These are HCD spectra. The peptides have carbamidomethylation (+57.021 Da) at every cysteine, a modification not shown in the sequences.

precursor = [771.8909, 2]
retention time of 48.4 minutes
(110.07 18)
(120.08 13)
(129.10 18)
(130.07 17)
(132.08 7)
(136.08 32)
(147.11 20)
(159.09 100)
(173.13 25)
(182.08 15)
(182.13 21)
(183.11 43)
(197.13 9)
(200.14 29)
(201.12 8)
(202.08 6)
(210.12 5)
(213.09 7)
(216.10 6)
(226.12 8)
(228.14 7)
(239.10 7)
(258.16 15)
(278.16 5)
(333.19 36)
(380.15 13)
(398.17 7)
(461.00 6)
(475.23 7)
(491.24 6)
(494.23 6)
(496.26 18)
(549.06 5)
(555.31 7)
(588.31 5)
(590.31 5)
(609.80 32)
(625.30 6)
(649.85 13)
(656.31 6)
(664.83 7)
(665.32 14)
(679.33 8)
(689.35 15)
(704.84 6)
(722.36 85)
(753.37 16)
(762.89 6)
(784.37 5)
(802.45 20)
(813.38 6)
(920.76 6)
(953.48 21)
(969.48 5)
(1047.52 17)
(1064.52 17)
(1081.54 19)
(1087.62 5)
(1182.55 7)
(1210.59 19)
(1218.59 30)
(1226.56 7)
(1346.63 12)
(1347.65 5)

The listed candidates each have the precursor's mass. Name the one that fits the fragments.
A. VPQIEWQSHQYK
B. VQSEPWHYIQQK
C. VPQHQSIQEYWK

Best fit: C

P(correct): 99%
Labelled peaks:
* 110.07 = H immonium
* 129.10 = y1-H2O
* 136.08 = Y immonium
* 147.11 = y1
* 159.09 = W immonium
* 173.13 = int SI-CO
* 183.11 = int SI-H2O
* 197.13 = b2
* 201.12 = int SI
* 216.10 = int QS
* 226.12 = int PQ
* 333.19 = y2
* 491.24 = int PQHQ
* 496.26 = y3
* 590.31 = b5
* 609.80 = y9++
* 625.30 = y4
* 664.83 = y10-H2O++
* 665.32 = y10-NH3++
* 722.36 = y11++
* 753.37 = y5
* 762.89 = p-H2O++
* 953.48 = y7
* 1047.52 = b9
* 1064.52 = y8-NH3
* 1081.54 = y8
* 1210.59 = b10
* 1218.59 = y9